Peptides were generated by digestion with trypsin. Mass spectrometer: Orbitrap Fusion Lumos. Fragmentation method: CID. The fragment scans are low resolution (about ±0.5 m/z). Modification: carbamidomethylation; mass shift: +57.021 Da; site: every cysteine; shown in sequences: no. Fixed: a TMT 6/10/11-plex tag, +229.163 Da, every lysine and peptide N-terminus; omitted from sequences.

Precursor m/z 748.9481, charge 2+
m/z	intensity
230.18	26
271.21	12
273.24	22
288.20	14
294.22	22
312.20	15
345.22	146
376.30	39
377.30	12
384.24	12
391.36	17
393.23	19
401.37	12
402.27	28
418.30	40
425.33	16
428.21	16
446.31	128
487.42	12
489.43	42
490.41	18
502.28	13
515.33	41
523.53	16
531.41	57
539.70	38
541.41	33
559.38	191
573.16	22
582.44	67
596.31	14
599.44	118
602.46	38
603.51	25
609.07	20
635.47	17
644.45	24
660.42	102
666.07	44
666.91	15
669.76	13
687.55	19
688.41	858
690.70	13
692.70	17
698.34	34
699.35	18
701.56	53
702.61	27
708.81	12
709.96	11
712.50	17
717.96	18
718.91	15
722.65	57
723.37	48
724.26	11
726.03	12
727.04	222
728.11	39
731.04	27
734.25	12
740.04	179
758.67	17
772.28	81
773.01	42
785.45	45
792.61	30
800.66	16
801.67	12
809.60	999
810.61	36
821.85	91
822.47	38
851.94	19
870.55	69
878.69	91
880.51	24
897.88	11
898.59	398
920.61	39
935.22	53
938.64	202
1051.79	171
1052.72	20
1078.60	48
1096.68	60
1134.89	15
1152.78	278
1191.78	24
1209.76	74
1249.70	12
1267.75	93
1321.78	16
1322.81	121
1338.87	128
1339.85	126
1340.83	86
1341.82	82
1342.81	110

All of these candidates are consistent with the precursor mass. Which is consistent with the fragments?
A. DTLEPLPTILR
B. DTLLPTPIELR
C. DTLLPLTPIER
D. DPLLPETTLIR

DTLEPLPTILR, option A.

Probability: 99%
Assignments:
345.22 → b1
418.30 → a2
446.31 → b2
531.41 → a3
541.41 → b3-H2O
559.38 → b3
582.44 → y5-NH3
599.44 → y5
660.42 → a4
688.41 → b4
740.04 → p-H2O++
785.45 → b5
792.61 → y7-NH3
809.60 → y7
810.61 → y7 13C
870.55 → a6
880.51 → b6-H2O
898.59 → b6
920.61 → y8-H2O
938.64 → y8
1051.79 → y9
1052.72 → y9 13C
1078.60 → b8-H2O
1096.68 → b8
1152.78 → y10
1191.78 → b9-H2O
1209.76 → b9
1322.81 → b10